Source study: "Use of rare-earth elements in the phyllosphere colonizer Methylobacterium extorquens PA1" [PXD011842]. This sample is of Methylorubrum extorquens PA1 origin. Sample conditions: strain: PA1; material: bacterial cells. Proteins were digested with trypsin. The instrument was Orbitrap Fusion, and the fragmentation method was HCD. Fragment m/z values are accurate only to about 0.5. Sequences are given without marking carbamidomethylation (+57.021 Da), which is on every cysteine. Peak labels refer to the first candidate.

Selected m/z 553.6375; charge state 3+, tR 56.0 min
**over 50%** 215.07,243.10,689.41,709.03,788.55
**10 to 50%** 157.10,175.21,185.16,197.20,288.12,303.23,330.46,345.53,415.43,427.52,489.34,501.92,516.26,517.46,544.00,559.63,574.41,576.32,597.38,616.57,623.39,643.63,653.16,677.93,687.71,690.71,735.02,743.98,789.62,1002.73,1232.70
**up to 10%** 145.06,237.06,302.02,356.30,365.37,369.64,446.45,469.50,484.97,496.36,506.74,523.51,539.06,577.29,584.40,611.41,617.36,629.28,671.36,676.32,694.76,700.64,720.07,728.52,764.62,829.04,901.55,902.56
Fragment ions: {"175.21": "y1+ +R", "303.23": "y2+ +K", "489.34": "y4+ +GE", "576.32": "y5+ +S", "689.41": "y6+ +I", "345.53": "y6++", "788.55": "y7+ +V", "901.55": "y8+ +L", "1002.73": "y9+ +T", "501.92": "y9++", "559.63": "y10++ +D", "1232.70": "y11+ +D", "709.03": "y13++ +LA", "516.26": "y14+++ +E", "243.10": "b2+ +IE", "356.30": "b3+ +L", "157.10": "y1-H2O+", "671.36": "y6-H2O+", "764.62": "y14-H2O++", "215.07": "a2+", "577.29": "y5+ isotope", "789.62": "y7+ isotope"}
Shortlist:
1. IELADDTLVISGEKR [confident, 99%]
Formula: C71H123N19O26; Matched intensity: 60%; Cleavages seen: 13 of 14; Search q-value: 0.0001; Observed mass: 1657.891 Da; Residues whose order the peaks leave open: G12-E13